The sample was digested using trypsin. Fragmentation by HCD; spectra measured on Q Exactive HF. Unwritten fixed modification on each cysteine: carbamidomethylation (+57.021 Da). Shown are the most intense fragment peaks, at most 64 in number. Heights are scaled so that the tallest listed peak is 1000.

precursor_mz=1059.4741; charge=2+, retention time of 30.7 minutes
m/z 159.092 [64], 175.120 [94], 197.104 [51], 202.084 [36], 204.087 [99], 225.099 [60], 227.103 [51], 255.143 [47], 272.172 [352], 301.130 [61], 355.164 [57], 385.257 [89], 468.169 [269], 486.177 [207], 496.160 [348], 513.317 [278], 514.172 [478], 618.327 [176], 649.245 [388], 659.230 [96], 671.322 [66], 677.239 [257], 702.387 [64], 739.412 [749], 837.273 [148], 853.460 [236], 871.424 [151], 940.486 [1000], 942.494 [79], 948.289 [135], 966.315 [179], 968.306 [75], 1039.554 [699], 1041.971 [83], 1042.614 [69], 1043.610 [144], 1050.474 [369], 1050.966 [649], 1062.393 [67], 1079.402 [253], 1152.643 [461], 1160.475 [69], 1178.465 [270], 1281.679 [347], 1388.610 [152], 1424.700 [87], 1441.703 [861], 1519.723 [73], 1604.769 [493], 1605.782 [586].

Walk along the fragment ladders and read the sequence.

Precursor neutral mass is 2116.934 Da (m/z 1059.4741, charge state 2+).

y series | from C-terminus | start H2O + H+ (19.018):
y1 175.120: +156.102 = R
y2 272.172: +97.052 = P
y3 385.257: +113.085 = L/I
y4 513.317: +128.060 = Q
y6 739.412: +226.095 = a gap that may be E + P (this step gives no order)
y7 853.460: +114.048 = N
y8 940.486: +87.026 = S
y9 1039.554: +99.068 = V
y10 1152.643: +113.089 = L/I
y11 1281.679: +129.036 = E
y12 1441.703: +160.024 = C(+57.02)
y13 1604.769: +163.066 = Y
Taking the last y ion from MH+ leaves 513.17 = an unresolved gap

The b ions, taken from the N-terminus, build up from a proton (1.007):
b ion 514.172: +513.165 = an unresolved gap
b ion 677.239: +163.067 = Y
b ion 837.273: +160.034 = C(+57.02)
b ion 966.315: +129.042 = E
b ion 1079.402: +113.087 = L/I
b ion 1178.465: +99.063 = V

Sequence with mass gaps: {513.165}YCELVSN{226.095}QLPR. Mass does not tell L from I, so L stands for either.

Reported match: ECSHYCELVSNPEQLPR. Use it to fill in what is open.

513.165 Da is EC[Carbamidomethyl]SH, whose residues add up to 513.164.
226.095 Da is PE, whose residues add up to 226.095.
Total: 2116.931 Da calculated, 2116.934 Da from the precursor.

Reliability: almost certain
Peaks accounted for:
| m/z | ion |
|---|---|
| 940.49 | y8 |
| 1441.70 | y12 |
| 739.41 | y6 |
| 1039.55 | y9 |
| 1050.97 | prec-17^2+ |
| 1605.78 | y13 isotope |
| 1604.77 | y13 |
| 514.17 | b4 |
| 1152.64 | y10 |
| 649.25 | a5 |
| 1050.47 | prec-18^2+ |
| 272.17 | y2 |
| 496.16 | b4-18 |
| 1281.68 | y11 |
| 513.32 | y4 |
| 1178.47 | b9 |
| 677.24 | b5 |
| 1079.40 | b8 |
| 853.46 | y7 |
| 486.18 | a4 |
| 966.32 | b7 |
| 871.42 | y14^2+ |
| 837.27 | b6 |
| 948.29 | b7-18 |
| 659.23 | b5-18 |
| 175.12 | y1 |
| 385.26 | y3 |
| 1424.70 | y12-17 |
| 301.13 | int(HY) |
| 225.10 | int(SH) |
| 355.16 | int(PEQ) |
| 197.10 | int(SH-28) |
| 227.10 | int(PE) |
| 255.14 | y2-17 |
| 202.08 | int(SN) |